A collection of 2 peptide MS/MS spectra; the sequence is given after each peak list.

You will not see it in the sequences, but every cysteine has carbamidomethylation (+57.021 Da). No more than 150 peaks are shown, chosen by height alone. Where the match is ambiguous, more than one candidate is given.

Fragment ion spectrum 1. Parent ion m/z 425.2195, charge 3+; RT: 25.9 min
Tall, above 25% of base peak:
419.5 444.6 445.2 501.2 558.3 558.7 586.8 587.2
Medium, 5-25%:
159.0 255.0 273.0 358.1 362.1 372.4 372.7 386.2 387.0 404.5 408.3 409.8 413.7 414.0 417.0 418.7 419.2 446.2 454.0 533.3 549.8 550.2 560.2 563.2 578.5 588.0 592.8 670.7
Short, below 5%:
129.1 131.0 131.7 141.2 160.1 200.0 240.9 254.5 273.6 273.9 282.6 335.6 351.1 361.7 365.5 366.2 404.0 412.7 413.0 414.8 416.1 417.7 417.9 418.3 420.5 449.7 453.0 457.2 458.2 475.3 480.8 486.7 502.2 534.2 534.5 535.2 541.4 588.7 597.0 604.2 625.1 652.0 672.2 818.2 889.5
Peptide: TGNIAFHFNPR [99%]
Cleavages seen: 7 of 10; Protein match: Galectin (A0AAU7BBE0)
Explained peaks: 159.0 [b2], 255.0 [b3-18 or y2-17], 273.0 [b3], 335.6 [y5^2], 362.1 [b7-18^2], 386.2 [y3 or b4], 419.5 [prec-18^3], 444.6 [b8^2 or y7^2], 457.2 [b5], 501.2 [y8^2], 533.3 [y4], 534.2 [y4+i], 550.2 [b10^2], 558.3 [y9^2], 586.8 [y10^2]

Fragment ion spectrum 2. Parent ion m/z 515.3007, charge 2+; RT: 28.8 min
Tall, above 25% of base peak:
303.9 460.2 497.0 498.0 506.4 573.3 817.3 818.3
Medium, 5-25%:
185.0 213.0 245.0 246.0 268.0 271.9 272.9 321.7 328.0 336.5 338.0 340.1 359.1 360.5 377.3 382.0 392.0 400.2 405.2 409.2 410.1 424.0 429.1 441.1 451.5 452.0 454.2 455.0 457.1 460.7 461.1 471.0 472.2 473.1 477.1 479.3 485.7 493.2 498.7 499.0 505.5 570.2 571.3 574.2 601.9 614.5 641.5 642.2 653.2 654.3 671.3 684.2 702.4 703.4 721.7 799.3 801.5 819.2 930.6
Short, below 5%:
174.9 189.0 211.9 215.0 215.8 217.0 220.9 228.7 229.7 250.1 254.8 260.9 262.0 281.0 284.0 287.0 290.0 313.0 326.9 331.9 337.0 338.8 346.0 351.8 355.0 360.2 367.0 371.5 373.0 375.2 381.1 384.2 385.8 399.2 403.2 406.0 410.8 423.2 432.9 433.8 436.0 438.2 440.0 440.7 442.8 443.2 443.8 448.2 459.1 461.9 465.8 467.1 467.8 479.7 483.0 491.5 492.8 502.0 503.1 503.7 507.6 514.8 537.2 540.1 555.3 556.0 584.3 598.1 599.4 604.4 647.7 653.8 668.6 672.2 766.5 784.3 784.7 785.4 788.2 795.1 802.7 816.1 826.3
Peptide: VLDELTLAR [98%]
Cleavages seen: 7 of 8
Explained peaks: 174.9 [y1], 185.0 [a2], 213.0 [b2], 246.0 [y2], 328.0 [b3], 359.1 [y3], 360.2 [y3+i], 429.1 [a4], 457.1 [b4], 460.2 [y4], 506.4 [prec-18^2], 570.2 [b5], 573.3 [y5], 574.2 [y5+i], 653.2 [b6-18], 671.3 [b6], 672.2 [b6+i], 702.4 [y6], 703.4 [y6+i], 784.3 [b7], 799.3 [y7-18], 817.3 [y7], 818.3 [y7+i]

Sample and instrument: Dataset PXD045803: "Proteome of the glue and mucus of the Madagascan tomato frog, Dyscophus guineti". Sample organism: Dyscophus guineti. Digestion of the proteins employed trypsin. Note that the instrument was Q Exactive. Fragment masses are of low resolution, good to about 0.5 m/z.